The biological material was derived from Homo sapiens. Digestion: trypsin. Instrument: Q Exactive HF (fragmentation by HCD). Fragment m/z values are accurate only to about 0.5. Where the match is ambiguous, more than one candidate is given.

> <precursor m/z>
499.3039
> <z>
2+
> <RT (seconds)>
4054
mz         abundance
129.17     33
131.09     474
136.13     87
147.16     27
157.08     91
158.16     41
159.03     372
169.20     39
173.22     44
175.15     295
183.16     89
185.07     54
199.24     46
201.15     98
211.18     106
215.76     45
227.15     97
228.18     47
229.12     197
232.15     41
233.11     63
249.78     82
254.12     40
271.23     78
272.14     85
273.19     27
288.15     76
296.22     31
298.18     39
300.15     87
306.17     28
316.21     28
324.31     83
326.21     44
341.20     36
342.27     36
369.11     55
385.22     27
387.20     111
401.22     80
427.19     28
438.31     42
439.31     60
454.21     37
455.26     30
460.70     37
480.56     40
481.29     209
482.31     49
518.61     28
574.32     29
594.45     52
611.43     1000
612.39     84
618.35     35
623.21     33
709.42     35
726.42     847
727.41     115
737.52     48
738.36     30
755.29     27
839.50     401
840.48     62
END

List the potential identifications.
SALDLPLLR, firm

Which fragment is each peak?
a2: 131.09
y1-H2O: 157.08
b2: 159.03
y1: 175.15
y4 2+: 249.78
b3-H2O: 254.12
y2-NH3: 271.23
b3: 272.14
y2: 288.15
y5 2+: 306.17
b4-H2O: 369.11
b4: 387.20
y3: 401.22
y4-NH3: 481.29
y5-NH3: 594.45
y5: 611.43
y5 13C: 612.39
y6-NH3: 709.42
y6: 726.42
y6 13C: 727.41
y7: 839.50
y7 13C: 840.48

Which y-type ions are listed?
y1, y2, y3, y4, y5, y6 and y7.

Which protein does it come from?
WASH complex subunit 5 (WASHC5, Q12768), residues 591 to 599.